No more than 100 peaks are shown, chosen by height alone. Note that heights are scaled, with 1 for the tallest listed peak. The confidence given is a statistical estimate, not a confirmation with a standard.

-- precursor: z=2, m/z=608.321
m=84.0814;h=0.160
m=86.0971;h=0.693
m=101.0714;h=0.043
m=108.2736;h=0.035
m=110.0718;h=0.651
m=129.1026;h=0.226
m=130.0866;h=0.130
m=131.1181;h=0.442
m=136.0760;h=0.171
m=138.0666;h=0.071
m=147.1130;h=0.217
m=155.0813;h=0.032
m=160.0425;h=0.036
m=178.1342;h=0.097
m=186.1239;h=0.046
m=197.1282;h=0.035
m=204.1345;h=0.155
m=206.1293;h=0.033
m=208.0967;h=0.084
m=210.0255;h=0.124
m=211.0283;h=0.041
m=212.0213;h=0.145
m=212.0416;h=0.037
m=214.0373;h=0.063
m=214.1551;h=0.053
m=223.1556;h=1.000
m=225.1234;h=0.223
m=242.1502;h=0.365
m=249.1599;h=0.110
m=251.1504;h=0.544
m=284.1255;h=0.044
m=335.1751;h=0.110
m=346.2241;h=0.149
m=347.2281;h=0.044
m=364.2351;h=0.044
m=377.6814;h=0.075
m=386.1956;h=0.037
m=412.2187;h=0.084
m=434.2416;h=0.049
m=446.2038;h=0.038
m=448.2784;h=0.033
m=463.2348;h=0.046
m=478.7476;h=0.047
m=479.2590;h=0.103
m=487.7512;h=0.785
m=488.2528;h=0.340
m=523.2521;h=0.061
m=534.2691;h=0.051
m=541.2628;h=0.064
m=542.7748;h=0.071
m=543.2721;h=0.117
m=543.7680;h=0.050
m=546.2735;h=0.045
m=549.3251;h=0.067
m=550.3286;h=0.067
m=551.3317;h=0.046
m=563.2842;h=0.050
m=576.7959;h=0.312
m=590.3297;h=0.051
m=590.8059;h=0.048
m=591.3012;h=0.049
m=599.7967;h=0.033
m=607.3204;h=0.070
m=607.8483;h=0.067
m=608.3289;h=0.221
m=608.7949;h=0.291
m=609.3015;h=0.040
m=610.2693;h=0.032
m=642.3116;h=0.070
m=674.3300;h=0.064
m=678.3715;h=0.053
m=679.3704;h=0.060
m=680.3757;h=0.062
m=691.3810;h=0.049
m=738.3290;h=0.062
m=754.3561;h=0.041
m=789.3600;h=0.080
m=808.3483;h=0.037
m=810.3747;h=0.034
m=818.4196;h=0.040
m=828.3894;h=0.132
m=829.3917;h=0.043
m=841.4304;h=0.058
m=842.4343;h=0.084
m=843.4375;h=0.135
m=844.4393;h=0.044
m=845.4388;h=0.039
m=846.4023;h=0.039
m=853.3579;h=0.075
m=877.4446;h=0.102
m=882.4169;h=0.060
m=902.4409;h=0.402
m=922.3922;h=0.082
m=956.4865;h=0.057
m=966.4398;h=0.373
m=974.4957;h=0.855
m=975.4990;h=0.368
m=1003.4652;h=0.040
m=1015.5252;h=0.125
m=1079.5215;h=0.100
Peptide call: LQPGEKETWK (confidence 99%)
Chemical formula: C55H86N14O17 | Calculated monoisotopic mass: 1214.6295 Da | Explained intensity: 38% | Backbone bonds with an ion: 6 of 9 | Species: Segatella baroniae | Precursor neutral mass: 1214.627 Da | Stretches of unproven order: L1-Q2, G4-E5, T8-W9
Labelled peaks:
974.4957	y8
487.7512	y8^2+
86.0971	Imm-L/I
975.4990	y8 isotope
242.1502	b2
488.2528	y8^2+ isotope
129.1026	y1-18
225.1234	b2-17
147.1130	y1
84.0814	Imm-K-17
130.0866	y1-17
543.2721	y9-17^2+
877.4446	y7
412.2187	internal PGEK
542.7748	y9-18^2+
642.3116	internal PGEKET
541.2628	internal PGEKE
956.4865	y8-18
214.1551	a2
563.2842	y4
691.3810	y5
434.2416	y3
478.7476	y8-18^2+
284.1255	internal PGE
101.0714	Imm-Q
Probably co-isolated: HILDQM[+15.9949]QMGK, 2+, precursor 608.79. Ions: y2 204.1345, b2 251.1504, y3 335.1751, b3 364.2351, y4 463.2348, b4 479.2590, b5 607.3204, y5 610.2693, y6 738.3290, b6 754.3561, y7 853.3579, b7 882.4169, y8 966.4398, y9 1079.5215

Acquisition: Sample source (organism): Segatella baroniae B14. Experimental condition: strain: B14; material: cells; medium: M2-B. The sample was digested using trypsin. Note that the data were acquired on Q Exactive HF with HCD fragmentation.